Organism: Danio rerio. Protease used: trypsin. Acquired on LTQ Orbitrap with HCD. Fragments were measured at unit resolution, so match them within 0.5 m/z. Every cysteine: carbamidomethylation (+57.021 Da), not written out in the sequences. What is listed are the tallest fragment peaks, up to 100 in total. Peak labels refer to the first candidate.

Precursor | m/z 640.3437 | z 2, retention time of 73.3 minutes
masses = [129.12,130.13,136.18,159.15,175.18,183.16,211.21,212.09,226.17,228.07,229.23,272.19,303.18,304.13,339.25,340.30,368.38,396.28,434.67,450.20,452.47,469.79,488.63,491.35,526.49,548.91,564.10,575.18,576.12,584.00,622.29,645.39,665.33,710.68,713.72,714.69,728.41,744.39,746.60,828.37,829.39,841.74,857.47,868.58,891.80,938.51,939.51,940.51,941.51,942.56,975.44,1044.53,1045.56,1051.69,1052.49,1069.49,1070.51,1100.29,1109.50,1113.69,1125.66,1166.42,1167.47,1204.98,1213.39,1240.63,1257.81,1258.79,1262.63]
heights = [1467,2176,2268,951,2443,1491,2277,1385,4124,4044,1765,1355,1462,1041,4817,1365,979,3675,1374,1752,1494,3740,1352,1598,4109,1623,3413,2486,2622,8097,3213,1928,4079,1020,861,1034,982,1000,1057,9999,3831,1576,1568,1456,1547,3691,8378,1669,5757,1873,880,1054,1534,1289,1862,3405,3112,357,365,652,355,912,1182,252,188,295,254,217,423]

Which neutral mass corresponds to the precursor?
Mass (neutral) 1278.673 Da, computed as (m/z − 1.00728) × 2.

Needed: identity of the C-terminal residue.
Arginine, R.

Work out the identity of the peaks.
175.18 y1
303.18 y2
450.20 y3
564.10 y4
665.33 y5
828.37 y6
941.51 y7
1069.49 y8
584.00 y9^2
211.21 b2
339.25 b3
1052.49 y8-NH3
183.16 a2
136.18 Imm-Y
829.39 y6+i
942.56 y7+i

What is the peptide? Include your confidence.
{"LPQIYTNFQR": "high"}

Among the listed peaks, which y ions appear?
y1, y2, y3, y4, y5, y6, y7, y8 and y9.